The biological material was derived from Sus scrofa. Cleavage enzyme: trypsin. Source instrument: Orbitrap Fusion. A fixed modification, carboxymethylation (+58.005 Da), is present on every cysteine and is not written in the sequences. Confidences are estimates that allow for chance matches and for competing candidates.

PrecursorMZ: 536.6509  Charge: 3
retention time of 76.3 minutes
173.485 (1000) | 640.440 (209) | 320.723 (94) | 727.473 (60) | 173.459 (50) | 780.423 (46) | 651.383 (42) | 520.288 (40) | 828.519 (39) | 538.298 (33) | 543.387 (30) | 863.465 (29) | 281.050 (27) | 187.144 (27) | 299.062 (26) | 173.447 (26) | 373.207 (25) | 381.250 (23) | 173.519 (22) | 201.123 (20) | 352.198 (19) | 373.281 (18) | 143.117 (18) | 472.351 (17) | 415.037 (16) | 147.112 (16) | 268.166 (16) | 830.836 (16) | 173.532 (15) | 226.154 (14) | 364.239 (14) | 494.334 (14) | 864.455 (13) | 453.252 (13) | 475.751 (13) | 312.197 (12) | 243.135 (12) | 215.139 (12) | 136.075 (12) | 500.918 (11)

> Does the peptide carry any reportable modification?
The answer is no.

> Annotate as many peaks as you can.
{"y1": 147.112, "y3^2": 187.144, "b2": 215.139, "int. PAV": 268.166, "y6^2": 320.723, "b3": 352.198, "y7^2": 364.239, "y3": 373.281, "int. PAVL": 381.250, "y4": 472.351, "b9-H2O^2": 475.751, "int. PAVLL": 494.334, "b5-H2O": 520.288, "b5": 538.298, "y5": 543.387, "y6": 640.440, "b6": 651.383, "y7": 727.473, "b7": 780.423, "y8": 828.519, "b8-H2O": 863.465}

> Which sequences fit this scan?
#1 TIHSVLETSPAVLLK	99%

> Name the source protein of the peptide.
Polypeptide N-acetylgalactosaminyltransferase (GALNT4, A0A8D0U8X5), residues 158 to 172.

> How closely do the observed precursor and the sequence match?
Referenced to the computed m/z of 536.6504, the error is +0.9 ppm.

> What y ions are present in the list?
y1, y3, y4, y5, y6, y7 and y8.

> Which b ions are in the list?
b2, b3, b5, b6 and b7.